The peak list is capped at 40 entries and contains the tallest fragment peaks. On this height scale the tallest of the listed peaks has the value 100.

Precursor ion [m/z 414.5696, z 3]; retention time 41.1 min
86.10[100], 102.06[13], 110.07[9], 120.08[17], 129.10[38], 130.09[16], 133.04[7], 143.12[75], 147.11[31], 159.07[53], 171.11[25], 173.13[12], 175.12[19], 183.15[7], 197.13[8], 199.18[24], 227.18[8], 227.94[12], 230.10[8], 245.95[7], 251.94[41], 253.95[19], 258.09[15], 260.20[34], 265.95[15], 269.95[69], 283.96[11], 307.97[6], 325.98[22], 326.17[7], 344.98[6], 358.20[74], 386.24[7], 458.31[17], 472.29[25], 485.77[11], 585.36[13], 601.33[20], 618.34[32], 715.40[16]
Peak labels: immonium L/I = 86.10, y_1-H2O = 129.10, y_1-NH3 = 130.09, immonium C(cam) = 133.04, a_2 = 143.12, y_1 = 147.11, b_2 = 171.11, y_2 = 260.20, int PID = 326.17, y_3-NH3 = 358.20, y_8++ = 485.77, y_5 = 585.36
Interpretation: GITPC(cam)KPIDIK
Probability correct: 99%
Other possibilities: none in contention
Modifications: carbamidomethylation on C5 | Formula: C55H96N14O16S | Theoretical neutral mass: 1240.6849 Da | Precursor error: +1.6 ppm | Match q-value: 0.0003 | Source protein: Dihydroxyacetone phosphate acyltransferase (GNPAT, O15228) | Position in protein: 62-72 | Protein's organism: Homo sapiens | Stretches of unproven order: G1-I2, P4-K6, P7-D9

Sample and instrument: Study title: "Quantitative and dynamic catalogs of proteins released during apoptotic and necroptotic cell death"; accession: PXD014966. The sample comes from Homo sapiens. The sample: treatment: vehicle (DMSO); time: 7 h; method: label-free. The peptides come from proteins digested with trypsin. For these spectra the fragmentation method was HCD.